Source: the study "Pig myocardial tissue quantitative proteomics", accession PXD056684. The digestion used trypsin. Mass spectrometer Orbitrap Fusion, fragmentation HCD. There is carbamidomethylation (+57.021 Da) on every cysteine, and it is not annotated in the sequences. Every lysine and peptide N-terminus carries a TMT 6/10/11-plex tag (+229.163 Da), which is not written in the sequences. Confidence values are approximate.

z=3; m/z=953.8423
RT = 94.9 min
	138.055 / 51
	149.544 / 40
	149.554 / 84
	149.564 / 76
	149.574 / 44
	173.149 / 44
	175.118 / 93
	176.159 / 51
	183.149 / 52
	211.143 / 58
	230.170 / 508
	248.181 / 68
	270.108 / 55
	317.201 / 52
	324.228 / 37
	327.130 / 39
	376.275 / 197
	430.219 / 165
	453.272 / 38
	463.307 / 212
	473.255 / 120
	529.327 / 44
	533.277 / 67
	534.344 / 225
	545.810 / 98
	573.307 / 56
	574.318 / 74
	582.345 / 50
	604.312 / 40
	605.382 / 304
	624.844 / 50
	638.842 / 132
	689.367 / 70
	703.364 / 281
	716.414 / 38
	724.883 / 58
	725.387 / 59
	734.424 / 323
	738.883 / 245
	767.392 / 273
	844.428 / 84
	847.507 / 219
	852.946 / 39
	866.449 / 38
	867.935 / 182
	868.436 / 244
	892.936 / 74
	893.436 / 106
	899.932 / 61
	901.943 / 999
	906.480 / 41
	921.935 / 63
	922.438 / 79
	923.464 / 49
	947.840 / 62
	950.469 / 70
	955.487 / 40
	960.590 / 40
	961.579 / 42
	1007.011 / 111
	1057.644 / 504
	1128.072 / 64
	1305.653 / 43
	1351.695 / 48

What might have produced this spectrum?
SSEAKEGEEAGPGDPLLEAASK (99%)

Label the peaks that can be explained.
183.149 [int PL-CO], 211.143 [int PL], 230.170 [intact tag], 270.108 [int PGD], 317.201 [b1], 324.228 [int PLL], 327.130 [int GPGD], 376.275 [y1], 453.272 [int PLLE], 463.307 [y2], 529.327 [y8^2+], 533.277 [b3], 534.344 [y3], 545.810 [b6^2+], 574.318 [b7^2+], 604.312 [b4], 605.382 [y4], 638.842 [b8^2+], 703.364 [b9^2+], 716.414 [y5-H2O], 734.424 [y5], 738.883 [b10^2+], 767.392 [b11^2+], 844.428 [b13^2+], 847.507 [y6], 892.936 [b14-H2O^2+], 893.436 [b14-NH3^2+], 901.943 [b14^2+], 947.840 [precursor-H2O^3+], 950.469 [b15^2+], 960.590 [y7], 961.579 [b5], 1007.011 [b16^2+], 1057.644 [y8], 1128.072 [b18^2+]

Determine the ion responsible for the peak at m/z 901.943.
Assignment for m/z 901.943: b14^2+, i.e. the first 14 residues (SSEAKEGEEAGPGD), charge 2+.